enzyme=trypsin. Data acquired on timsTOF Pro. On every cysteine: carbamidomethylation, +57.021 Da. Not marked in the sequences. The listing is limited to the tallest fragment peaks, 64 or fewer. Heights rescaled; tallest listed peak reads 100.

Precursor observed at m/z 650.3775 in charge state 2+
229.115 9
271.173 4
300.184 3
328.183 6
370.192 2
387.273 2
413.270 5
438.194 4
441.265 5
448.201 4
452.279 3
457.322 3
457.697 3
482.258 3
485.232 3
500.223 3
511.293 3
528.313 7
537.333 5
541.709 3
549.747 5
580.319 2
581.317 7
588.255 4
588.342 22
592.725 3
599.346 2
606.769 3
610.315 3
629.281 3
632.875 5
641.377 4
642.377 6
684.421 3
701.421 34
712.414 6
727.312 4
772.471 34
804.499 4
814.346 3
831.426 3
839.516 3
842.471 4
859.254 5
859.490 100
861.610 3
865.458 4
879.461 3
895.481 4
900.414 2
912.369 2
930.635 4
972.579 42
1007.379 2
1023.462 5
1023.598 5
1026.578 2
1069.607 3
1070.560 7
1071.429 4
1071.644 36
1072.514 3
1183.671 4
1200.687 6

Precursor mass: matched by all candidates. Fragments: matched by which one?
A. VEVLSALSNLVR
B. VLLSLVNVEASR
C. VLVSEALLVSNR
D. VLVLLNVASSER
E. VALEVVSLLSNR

A
Matches among the b and y ions: 15 for A, 2 for B, 7 for C, 1 for D and 1 for E.

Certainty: confident
Identified fragments:
y8 859.490
y9 972.579
y10 1071.644
y6 701.421
y7 772.471
y5 588.342
b2 229.115
b5 528.313
b6-H2O 581.317
b3 328.183
y11 1200.687
b7 712.414
a4 413.270
b4 441.265
y11-NH3 1183.671
y8-NH3 842.471
b9-H2O 895.481
parent-H2O 2+ 641.377
a3 300.184
a7 684.421
b6 599.346
y3 387.273
b10 1026.578